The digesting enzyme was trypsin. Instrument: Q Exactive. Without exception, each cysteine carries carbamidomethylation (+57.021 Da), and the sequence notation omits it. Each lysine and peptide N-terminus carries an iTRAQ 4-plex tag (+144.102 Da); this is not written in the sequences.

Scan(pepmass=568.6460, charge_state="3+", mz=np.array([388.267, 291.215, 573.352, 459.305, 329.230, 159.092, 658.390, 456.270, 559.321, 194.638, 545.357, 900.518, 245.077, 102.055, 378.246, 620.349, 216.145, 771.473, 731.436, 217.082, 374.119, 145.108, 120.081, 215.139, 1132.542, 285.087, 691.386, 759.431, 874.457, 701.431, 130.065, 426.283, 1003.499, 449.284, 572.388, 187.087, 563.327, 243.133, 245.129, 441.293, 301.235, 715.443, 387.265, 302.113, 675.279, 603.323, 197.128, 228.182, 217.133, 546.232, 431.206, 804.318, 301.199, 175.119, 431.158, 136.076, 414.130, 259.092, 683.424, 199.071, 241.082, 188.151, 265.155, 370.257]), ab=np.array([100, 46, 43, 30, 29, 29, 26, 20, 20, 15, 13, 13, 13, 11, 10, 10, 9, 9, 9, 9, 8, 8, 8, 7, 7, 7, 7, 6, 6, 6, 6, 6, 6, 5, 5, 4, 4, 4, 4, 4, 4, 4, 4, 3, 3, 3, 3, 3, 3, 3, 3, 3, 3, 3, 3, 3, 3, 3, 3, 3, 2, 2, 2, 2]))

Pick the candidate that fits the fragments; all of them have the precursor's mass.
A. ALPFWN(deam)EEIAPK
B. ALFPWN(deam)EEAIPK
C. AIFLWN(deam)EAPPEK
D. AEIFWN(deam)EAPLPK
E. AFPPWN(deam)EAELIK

Result: A, ALPFWN(deam)EEIAPK.

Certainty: 99%
Assigned peaks:
291.22	y_1
388.27	y_2
194.64	y_2++
459.31	y_3
572.39	y_4
701.43	y_5
216.15	b_1
329.23	b_2
426.28	b_3
573.35	b_4
759.43	b_5
874.46	b_6
1003.50	b_7
1132.54	b_8
370.26	y_2-H2O
441.29	y_3-H2O
683.42	y_5-H2O
188.15	a_1
301.24	a_2
545.36	a_4
731.44	a_5
215.14	internal-EI-CO
217.08	internal-N(deam)E-CO
217.13	internal-PF-CO
241.08	internal-EE-H2O
243.13	internal-EI
245.08	internal-N(deam)E
245.13	internal-PF
259.09	internal-EE
302.11	internal-WN(deam)
374.12	internal-N(deam)EE
431.16	internal-WN(deam)E
431.21	internal-PFW
546.23	internal-PFWN(deam)
675.28	internal-PFWN(deam)E
804.32	internal-PFWN(deam)EE
102.06	imm E
120.08	imm F
159.09	imm W
145.11	tag ion